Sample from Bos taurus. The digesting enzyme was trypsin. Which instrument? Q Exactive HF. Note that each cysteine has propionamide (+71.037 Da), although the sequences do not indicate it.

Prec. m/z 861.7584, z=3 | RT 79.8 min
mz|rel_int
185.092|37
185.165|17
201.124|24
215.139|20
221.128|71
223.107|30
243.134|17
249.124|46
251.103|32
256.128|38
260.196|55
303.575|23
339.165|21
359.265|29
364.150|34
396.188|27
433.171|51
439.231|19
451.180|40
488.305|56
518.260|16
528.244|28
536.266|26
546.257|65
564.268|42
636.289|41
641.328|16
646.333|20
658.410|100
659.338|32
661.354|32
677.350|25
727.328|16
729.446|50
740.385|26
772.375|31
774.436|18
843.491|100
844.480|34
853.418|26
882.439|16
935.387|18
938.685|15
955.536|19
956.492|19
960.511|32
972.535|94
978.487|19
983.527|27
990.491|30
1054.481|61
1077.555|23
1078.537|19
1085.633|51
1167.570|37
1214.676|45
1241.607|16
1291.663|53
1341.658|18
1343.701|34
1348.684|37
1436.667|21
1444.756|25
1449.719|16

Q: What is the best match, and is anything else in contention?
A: TFDSIISSNCTEELENAGIEVLK (99%)

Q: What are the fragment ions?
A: {"internal-SI": 201.124, "internal-EL-CO": 215.139, "a2": 221.128, "internal-EL": 243.134, "b2": 249.124, "y2": 260.196, "y3": 359.265, "b3": 364.150, "b4-H2O": 433.171, "b4": 451.180, "y4": 488.305, "b5-H2O": 546.257, "b5": 564.268, "y6": 658.410, "b6-H2O": 659.338, "b6": 677.350, "y7": 729.446, "y8": 843.491, "y9": 972.535, "y10": 1085.633, "y11": 1214.676, "y22^2+": 1241.607, "y12": 1343.701, "y13": 1444.756}

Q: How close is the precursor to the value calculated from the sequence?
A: The calculated value is m/z 861.7547, and the resulting error is +4.3 ppm.

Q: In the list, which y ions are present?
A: y2, y3, y4, y6, y7, y8, y9, y10, y11, y12, y13 and y22.

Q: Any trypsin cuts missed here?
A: It has none.

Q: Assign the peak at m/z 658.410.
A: The peak at m/z 658.410 is y6: the last 6 residues (GIEVLK), charge 1+.